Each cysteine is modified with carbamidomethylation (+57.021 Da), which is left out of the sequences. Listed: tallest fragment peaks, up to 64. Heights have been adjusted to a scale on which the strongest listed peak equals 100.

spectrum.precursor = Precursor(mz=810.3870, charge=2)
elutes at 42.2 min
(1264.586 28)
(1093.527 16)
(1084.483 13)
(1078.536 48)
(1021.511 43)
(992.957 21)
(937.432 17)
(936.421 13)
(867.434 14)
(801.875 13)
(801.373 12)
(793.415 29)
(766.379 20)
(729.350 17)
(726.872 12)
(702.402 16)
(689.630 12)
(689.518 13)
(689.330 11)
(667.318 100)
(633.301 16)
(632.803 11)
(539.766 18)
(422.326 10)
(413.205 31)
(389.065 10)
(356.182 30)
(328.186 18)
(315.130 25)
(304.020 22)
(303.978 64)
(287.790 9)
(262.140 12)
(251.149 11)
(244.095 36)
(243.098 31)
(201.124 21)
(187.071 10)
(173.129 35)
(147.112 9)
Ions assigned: 667.318 (y_5); 766.379 (y_6); 867.434 (y_7); 1021.511 (y_9); 1078.536 (y_10); 539.766 (y_10^2+); 1264.586 (y_12); 632.803 (y_12^2+); 689.330 (y_13^2+); 243.098 (b_2); 356.182 (b_3); 413.205 (b_4); 328.186 (a_3); 801.373 (precursor-H2O^2+); 801.875 (precursor-NH3^2+); 173.129 (int(TV-CO)); 187.071 (int(GE)); 201.124 (int(TV)); 244.095 (int(GEG)); 633.301 (y_12^2+ M+1)
Candidates, best first:
#1 [Acetyl]-AEIGEGPGTVPEHER (0.99)
Calculated monoisotopic mass: 1618.7587 Da; Mass error: +0.5 ppm; Matched intensity: 61%; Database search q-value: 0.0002; From protein: Exocyst complex component (EXOC6, F1N005); Protein positions: 2-16; Taxon: Bos taurus; Order taken from the database: A1-E2, P7-G8, P11-R15

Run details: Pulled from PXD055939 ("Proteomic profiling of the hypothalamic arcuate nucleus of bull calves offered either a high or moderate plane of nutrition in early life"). Source organism: Bos taurus. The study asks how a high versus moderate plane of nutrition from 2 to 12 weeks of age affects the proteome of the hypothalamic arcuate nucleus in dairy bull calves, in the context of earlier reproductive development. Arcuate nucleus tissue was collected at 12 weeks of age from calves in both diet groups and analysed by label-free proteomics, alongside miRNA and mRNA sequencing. Conditions of this sample: material: hypothalamic arcuate nucleus. The protease used was trypsin. Mass spectrometer Q Exactive HF, fragmentation HCD.